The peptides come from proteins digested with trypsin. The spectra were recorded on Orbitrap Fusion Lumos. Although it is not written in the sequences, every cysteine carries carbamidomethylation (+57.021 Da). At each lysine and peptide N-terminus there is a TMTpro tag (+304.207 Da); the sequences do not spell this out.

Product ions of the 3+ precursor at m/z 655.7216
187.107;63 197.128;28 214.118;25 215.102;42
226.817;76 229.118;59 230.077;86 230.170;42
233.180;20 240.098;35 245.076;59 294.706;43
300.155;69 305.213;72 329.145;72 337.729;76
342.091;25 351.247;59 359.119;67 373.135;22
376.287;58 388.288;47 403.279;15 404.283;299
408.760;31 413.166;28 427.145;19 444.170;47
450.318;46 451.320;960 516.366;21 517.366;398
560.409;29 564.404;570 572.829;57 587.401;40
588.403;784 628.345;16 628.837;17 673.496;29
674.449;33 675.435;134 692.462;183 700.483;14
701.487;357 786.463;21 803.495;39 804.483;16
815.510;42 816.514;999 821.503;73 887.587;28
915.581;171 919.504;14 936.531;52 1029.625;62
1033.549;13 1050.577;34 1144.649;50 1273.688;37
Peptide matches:
1. VIAIDVNDEQLK (high, 99%)
PTMs: only the fixed ones | Chemical formula: C75[13C]14H151N17[15N]4O27 | Error: -0.5 ppm | Backbone bonds with an ion: 11 of 11 | Precursor neutral mass: 1964.143 Da | Order taken from the database: none
Labelled peaks:
451.320 y_1
564.404 y_2
692.462 y_3
821.503 y_4
936.531 y_5
1050.577 y_6
404.283 b_1
517.366 b_2
588.403 b_3
701.487 b_4
816.514 b_5
915.581 b_6
1029.625 b_7
1144.649 b_8
1273.688 b_9
674.449 y_3-H2O
675.435 y_3-NH3
803.495 y_4-H2O
804.483 y_4-NH3
919.504 y_5-NH3
1033.549 y_6-NH3
376.287 a_1
560.409 a_3
673.496 a_4
887.587 a_6
187.107 int(DV-CO)
214.118 int(VN)
215.102 int(DV)
229.118 int(ID)
230.077 int(ND)
245.076 int(DE)
300.155 int(AID)
329.145 int(DVN)
359.119 int(NDE)
373.135 int(DEQ)
444.170 int(DVND)
305.213 cleaved tag